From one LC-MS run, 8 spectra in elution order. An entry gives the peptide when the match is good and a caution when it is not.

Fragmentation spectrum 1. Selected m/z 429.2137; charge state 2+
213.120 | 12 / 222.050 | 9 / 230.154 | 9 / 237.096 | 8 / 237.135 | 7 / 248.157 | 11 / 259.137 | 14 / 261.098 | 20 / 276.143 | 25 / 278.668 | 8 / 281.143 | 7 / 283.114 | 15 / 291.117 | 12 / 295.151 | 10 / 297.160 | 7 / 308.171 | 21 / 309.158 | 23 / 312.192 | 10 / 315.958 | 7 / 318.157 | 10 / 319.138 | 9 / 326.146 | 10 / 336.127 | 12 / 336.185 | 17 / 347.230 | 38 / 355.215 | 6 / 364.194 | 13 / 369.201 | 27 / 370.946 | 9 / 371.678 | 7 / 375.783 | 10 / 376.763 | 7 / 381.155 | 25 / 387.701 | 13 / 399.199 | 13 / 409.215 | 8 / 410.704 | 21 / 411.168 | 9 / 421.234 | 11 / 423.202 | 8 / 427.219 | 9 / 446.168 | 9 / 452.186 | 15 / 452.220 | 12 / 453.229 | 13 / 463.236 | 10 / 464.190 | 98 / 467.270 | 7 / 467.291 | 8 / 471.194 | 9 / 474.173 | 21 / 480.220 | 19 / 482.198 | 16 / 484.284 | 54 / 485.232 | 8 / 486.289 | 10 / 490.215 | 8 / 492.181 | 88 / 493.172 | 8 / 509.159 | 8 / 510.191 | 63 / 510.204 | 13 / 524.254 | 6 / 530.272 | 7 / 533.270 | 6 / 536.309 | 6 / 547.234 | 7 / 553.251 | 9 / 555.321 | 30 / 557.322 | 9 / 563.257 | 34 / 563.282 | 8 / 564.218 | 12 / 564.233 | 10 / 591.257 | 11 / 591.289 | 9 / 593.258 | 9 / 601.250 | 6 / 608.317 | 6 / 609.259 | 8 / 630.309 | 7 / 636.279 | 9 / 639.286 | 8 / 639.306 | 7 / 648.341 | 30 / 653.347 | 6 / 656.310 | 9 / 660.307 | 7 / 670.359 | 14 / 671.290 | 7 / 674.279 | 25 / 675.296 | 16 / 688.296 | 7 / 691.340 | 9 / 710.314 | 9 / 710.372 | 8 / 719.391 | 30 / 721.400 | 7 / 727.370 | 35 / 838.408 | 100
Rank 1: EGDAHVTK at M+1
Probability correct: 99%
Not ruled out: none in contention
Calculated mass: 855.4086 Da | Intensity explained: 28% | Organism: Caulobacter vibrioides | Measured neutral mass: 856.413 Da (M+1 peak)
Identified fragments: 230.154 y2-H2O; 248.157 y2; 308.171 internal AHV; 347.230 y3; 364.194 y7++; 409.215 internal AHVT; 467.270 y4-NH3; 482.198 a5; 484.284 y4; 492.181 b5-H2O; 510.191 b5; 555.321 y5; 591.257 b6-H2O; 609.259 b6; 670.359 y6; 710.314 b7; 727.370 y7

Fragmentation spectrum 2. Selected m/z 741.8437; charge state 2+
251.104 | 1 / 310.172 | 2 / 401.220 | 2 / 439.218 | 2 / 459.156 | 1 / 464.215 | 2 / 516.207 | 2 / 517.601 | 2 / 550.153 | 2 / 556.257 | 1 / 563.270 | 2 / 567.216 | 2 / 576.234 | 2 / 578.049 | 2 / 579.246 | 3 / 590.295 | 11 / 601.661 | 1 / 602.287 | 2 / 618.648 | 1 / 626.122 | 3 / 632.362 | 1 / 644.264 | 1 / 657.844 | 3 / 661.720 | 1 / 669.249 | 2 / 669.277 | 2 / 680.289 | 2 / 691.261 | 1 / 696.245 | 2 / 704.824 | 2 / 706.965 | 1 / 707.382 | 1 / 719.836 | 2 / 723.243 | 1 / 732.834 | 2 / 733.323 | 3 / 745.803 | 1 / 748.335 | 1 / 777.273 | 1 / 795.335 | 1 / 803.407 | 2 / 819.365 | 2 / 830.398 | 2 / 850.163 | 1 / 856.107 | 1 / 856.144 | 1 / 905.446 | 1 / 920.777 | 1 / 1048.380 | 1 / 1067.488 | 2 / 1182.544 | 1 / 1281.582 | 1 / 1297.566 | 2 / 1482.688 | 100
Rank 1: K[Carbamidomethyl]DYDTNVATQDR
Probability correct: 40%
Not ruled out: none of these [60%]
Measured neutral mass: 1481.673 Da
Identified fragments: 464.215 b3; 579.246 b4; 590.295 y5; 680.289 b5; 732.834 p-H2O++; 733.323 p-NH3++; 803.407 y7; 1182.544 y10; 1297.566 y11; 1482.688 p

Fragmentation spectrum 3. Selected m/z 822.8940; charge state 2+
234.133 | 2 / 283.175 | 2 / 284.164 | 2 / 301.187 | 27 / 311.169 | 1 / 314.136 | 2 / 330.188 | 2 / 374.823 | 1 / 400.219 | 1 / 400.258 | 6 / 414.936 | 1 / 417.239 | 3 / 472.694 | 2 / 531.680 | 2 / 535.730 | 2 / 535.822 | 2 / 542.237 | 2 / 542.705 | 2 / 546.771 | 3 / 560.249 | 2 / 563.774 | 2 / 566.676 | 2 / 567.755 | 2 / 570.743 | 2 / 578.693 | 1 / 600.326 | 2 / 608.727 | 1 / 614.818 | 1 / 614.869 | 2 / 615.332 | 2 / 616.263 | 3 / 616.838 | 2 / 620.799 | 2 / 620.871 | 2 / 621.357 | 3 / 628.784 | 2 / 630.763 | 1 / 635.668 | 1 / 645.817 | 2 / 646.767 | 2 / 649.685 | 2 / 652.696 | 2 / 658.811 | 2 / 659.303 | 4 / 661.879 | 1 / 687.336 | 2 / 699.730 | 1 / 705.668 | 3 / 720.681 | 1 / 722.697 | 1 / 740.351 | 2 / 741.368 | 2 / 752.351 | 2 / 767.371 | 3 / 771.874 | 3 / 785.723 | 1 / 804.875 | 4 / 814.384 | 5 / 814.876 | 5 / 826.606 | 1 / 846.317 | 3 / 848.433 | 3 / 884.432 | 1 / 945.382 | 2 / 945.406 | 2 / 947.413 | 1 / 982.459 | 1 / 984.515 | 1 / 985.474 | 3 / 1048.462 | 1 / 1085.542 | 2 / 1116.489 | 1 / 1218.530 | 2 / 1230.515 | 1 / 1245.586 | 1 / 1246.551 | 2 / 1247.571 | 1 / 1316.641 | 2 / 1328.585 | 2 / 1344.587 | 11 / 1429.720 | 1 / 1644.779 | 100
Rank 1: NTLAC[Carbamidomethyl]THGW[Trp->Kynurenin]AEVPGK
Probability correct: 85%
Not ruled out: none of these [15%]
Calculated mass: 1643.7726 Da | Intensity explained: 56% | Organism: Caulobacter vibrioides | Measured neutral mass: 1643.773 Da
Identified fragments: 283.175 y3-H2O; 284.164 y3-NH3; 301.187 y3; 311.169 b3-H2O; 400.219 b4; 400.258 y4; 542.237 b5-H2O; 560.249 b5; 600.326 y6; 658.811 y12++; 814.384 p-NH3++; 1085.542 y10; 1116.489 b10; 1245.586 y11; 1344.587 b12; 1644.779 p

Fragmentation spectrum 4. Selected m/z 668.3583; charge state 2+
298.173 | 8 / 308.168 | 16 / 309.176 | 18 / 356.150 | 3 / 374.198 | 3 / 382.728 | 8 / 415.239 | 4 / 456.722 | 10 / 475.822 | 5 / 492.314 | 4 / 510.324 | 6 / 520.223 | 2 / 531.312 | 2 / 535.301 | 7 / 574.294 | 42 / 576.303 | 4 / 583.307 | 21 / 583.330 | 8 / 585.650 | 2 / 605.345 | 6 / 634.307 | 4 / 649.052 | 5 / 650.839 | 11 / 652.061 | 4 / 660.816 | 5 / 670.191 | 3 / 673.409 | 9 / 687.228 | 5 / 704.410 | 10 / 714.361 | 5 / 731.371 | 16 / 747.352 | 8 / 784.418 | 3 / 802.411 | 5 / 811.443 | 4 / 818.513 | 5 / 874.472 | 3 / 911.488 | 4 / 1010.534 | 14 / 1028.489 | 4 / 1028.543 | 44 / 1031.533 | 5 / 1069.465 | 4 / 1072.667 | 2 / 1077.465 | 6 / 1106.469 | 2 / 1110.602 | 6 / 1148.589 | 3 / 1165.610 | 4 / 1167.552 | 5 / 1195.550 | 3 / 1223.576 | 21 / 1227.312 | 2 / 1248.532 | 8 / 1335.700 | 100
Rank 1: AVHPTVVLYEAH
Probability correct: 60%
Not ruled out: none of these [40%]
Measured neutral mass: 1334.702 Da
Identified fragments: 308.168 b3; 356.150 y3; 574.294 y10-H2O++; 583.307 y10++; 605.345 b6; 704.410 b7; 731.371 y6; 1010.534 y9-H2O; 1028.543 y9; 1165.610 y10; 1335.700 p

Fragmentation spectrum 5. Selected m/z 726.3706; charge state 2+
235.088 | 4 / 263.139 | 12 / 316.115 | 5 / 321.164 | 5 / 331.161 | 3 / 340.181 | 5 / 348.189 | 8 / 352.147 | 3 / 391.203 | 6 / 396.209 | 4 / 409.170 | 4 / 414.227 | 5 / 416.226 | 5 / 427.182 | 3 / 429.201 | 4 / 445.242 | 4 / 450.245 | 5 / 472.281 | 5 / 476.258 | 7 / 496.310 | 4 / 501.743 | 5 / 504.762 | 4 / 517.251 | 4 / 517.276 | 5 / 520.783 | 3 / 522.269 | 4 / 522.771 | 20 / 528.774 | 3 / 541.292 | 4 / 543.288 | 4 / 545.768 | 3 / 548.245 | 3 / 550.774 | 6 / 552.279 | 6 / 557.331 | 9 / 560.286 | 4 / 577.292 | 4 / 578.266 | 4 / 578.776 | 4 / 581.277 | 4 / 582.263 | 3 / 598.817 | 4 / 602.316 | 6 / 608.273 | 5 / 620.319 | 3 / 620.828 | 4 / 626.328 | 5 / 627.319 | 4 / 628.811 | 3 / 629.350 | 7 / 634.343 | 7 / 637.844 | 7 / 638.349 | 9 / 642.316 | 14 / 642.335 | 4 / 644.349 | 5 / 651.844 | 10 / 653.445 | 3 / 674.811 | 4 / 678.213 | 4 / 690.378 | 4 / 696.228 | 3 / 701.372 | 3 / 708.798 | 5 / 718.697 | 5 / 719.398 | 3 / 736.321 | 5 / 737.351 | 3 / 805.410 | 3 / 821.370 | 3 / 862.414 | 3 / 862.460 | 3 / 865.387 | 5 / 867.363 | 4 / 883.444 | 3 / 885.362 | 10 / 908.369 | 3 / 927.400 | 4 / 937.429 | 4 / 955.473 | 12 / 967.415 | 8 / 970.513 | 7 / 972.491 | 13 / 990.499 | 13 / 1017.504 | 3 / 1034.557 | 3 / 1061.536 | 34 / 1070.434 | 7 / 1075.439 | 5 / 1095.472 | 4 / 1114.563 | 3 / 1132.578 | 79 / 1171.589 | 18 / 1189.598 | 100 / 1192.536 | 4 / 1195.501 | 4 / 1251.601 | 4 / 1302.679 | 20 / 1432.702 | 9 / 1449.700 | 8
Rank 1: YVGRPASASTAAGLM
Probability correct: 99%
Not ruled out: none in contention
Calculated mass: 1450.7238 Da | Intensity explained: 44% | Organism: Caulobacter vibrioides | Measured neutral mass: 1450.727 Da
Identified fragments: 263.139 b2; 331.161 internal ASTA; 391.203 y4; 476.258 b4; 522.269 b11-H2O++; 627.319 b6-NH3; 644.349 b6; 651.844 b14++; 972.491 b10-H2O; 990.499 b10; 1061.536 b11; 1114.563 b12-H2O; 1132.578 b12; 1171.589 b13-H2O; 1189.598 b13; 1302.679 b14

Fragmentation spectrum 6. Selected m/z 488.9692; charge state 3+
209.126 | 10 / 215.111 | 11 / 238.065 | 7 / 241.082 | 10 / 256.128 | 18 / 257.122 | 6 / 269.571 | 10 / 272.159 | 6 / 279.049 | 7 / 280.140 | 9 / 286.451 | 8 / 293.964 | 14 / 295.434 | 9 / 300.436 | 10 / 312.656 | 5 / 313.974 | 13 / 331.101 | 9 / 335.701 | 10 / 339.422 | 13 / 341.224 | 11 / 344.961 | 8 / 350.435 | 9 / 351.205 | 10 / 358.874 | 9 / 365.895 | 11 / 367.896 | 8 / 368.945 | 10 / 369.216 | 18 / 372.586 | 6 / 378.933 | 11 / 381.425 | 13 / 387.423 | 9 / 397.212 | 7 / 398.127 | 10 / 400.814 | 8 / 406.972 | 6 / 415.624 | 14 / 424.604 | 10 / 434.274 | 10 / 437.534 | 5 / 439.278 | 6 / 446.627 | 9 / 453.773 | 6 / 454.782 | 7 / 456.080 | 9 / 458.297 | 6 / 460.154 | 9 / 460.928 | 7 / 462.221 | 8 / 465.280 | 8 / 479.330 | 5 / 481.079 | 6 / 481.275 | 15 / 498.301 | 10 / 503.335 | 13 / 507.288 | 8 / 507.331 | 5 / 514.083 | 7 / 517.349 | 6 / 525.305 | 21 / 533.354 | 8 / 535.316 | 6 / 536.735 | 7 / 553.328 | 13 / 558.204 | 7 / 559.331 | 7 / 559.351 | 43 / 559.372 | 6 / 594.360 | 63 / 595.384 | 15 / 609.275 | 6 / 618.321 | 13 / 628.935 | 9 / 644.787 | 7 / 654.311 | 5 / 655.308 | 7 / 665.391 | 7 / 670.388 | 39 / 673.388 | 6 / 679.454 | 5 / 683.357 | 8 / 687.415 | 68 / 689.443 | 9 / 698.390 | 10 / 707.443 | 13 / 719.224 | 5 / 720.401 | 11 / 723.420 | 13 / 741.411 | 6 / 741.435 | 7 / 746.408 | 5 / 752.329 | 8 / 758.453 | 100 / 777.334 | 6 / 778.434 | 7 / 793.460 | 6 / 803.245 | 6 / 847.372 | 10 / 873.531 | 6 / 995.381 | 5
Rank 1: PKPASLIAQGLTIR
Probability correct: 90%
Not ruled out: none in contention
Calculated mass: 1463.8824 Da | Intensity explained: 35% | Organism: Caulobacter vibrioides | Measured neutral mass: 1463.886 Da
Identified fragments: 209.126 b2-NH3; 256.128 internal PAS; 257.122 internal AQG; 272.159 internal ASL; 335.701 y6-NH3++; 453.773 b9++; 481.275 b5; 559.351 y5; 594.360 b6; 670.388 y6-NH3; 687.415 y6; 707.443 b7; 758.453 y7

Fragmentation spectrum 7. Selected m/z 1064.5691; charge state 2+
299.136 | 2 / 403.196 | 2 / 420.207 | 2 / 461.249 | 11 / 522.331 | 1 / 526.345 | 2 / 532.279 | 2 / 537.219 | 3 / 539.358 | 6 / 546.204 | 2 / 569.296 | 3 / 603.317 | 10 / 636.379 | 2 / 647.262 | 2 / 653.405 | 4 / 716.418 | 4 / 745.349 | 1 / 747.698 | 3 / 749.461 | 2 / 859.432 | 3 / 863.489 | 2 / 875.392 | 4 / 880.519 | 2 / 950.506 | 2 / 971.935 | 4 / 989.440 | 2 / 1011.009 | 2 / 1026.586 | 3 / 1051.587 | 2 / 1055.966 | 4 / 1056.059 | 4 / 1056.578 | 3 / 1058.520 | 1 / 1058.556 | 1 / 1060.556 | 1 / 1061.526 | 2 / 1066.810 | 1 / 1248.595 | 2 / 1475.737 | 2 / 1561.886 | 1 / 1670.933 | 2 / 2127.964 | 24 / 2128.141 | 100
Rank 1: LLALQNLNSTNTELAATQGR
Probability correct: 90%
Not ruled out: none in contention
Calculated mass: 2127.1284 Da | Intensity explained: 67% | Organism: Caulobacter vibrioides | Measured neutral mass: 2127.124 Da
Identified fragments: 461.249 y4; 522.331 b5-NH3; 532.279 y5; 539.358 b5; 603.317 y6; 636.379 b6-NH3; 653.405 b6; 716.418 y7; 749.461 b7-NH3; 859.432 y16++; 863.489 b8-NH3; 880.519 b8; 1051.587 b10-NH3; 1056.059 p-NH3++; 1060.556 y10; 1248.595 y12; 1475.737 y14; 2128.141 p

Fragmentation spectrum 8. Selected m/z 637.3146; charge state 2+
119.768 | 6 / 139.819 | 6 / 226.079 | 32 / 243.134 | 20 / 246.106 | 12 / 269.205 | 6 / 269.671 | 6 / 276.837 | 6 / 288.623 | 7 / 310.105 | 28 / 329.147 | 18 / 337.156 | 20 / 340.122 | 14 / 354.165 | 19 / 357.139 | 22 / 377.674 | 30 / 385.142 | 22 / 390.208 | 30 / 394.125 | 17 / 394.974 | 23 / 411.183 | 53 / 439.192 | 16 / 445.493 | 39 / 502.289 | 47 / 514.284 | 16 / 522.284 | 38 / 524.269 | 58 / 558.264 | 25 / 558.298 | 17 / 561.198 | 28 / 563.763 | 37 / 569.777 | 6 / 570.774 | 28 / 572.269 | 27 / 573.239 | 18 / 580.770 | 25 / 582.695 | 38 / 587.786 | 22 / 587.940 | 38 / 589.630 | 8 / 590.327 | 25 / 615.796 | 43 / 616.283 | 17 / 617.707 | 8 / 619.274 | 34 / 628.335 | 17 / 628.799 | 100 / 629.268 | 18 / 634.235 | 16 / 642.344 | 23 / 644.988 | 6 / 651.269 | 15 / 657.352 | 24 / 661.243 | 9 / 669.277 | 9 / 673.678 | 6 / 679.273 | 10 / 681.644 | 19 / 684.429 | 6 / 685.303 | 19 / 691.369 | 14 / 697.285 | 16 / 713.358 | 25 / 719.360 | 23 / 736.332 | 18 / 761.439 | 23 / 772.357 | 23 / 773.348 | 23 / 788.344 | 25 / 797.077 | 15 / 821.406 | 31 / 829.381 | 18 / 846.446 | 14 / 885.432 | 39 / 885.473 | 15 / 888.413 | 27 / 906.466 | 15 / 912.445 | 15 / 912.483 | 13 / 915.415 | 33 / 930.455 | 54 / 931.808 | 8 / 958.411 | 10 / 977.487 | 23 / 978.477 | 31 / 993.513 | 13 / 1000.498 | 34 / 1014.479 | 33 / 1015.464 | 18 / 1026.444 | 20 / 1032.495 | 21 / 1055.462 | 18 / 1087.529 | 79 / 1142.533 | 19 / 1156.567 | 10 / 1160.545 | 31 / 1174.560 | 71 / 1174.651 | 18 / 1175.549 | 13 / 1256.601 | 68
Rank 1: VSSAEYLLEQL with a sodium ion in place of a proton (+21.982 Da); the site is not settled
Probability correct: 90%
Not ruled out: none in contention
Organism: Caulobacter vibrioides | Measured neutral mass: 1272.615 Da
Identified fragments: 243.134 y2-NH3; 502.289 y4; 628.799 p-NH3++; 772.357 b7; 885.432 b8; 912.445 y7-NH3; 1000.498 y8; 1014.479 b9; 1087.529 y9; 1142.533 b10; 1156.567 y10-H2O; 1174.560 y10

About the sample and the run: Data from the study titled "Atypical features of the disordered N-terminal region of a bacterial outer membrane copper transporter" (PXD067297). Organism of origin: Caulobacter vibrioides NA1000. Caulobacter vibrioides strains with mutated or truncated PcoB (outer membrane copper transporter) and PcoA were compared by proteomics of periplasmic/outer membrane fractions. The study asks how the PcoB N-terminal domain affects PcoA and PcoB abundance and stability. Sample conditions: strain: NA1000; medium: PYE. Peptides were generated by digestion with trypsin. Measurements were performed with timsTOF Pro as the instrument.